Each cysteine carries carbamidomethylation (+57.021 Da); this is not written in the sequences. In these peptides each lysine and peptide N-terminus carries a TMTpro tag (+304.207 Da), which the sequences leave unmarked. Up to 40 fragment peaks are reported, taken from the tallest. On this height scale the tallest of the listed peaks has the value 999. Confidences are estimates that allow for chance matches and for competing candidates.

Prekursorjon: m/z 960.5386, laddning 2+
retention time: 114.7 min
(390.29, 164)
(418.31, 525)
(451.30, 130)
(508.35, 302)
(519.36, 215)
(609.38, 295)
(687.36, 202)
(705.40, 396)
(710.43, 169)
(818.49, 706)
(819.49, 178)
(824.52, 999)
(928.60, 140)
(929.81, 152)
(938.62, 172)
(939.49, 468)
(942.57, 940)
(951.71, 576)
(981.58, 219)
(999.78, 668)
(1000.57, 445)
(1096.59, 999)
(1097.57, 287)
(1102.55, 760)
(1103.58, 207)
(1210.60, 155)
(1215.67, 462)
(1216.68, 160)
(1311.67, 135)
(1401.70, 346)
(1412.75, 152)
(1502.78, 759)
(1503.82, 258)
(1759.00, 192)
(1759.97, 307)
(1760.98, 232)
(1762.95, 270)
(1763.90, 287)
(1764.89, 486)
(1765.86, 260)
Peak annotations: y1 +K at 451.30 | y2 +G at 508.35 | y3 +T at 609.38 | y4 +T at 710.43 | y5 +N at 824.52 | y6 +D at 939.49 | y7 +Y at 1102.55 | y8 +L at 1215.67 | y9 +W at 1401.70 | y10 +T at 1502.78 | b1 +I at 418.31 | b2 +T at 519.36 | b3 +W at 705.40 | b4 +L at 818.49 | b5 +Y at 981.58 | b6 +D at 1096.59 | b7 +N at 1210.60 | b8 +T at 1311.67 | b9 +T at 1412.75 | b3-H2O at 687.36 | a1 at 390.29 | precursor-H2O(2+) at 951.71 | b4 isotope at 819.49 | b6 isotope at 1097.57 | y7 isotope at 1103.58 | y8 isotope at 1216.68 | y10 isotope at 1503.82
Candidates:
  ITWLYDNTTGK (confidence 99%)
Mods: only the fixed ones
Elemental formula: C76[13C]14H140N16[15N]4O25
Precursor mass error: -1.2 ppm
Share of listed intensity explained: 69%
Bond coverage: 10 of 10
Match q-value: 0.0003
Source protein: Protein-glutamine gamma-glutamyltransferase E (TGM3, Q08188)
Protein positions: 398-408
Taxon: Homo sapiens
Stretches of unproven order: none

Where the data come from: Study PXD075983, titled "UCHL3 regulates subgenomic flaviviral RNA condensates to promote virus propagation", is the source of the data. The origin of the sample is Homo sapiens. Experimental condition: strain: HEK293; material: streptavidin pulldown of cell lysate; extract: biotinylated proteins (BASU proximity labelling, streptavidin enrichment); mixed conditions: ZIKV sfRNA-BoxB or control RNA motif, Zika virus or mock infection. The peptides come from proteins digested with trypsin. The peptide ions were fragmented by CID; the mass spectrometer was Q Exactive HF. Low-resolution MS/MS; allow 0.5 m/z on fragment masses.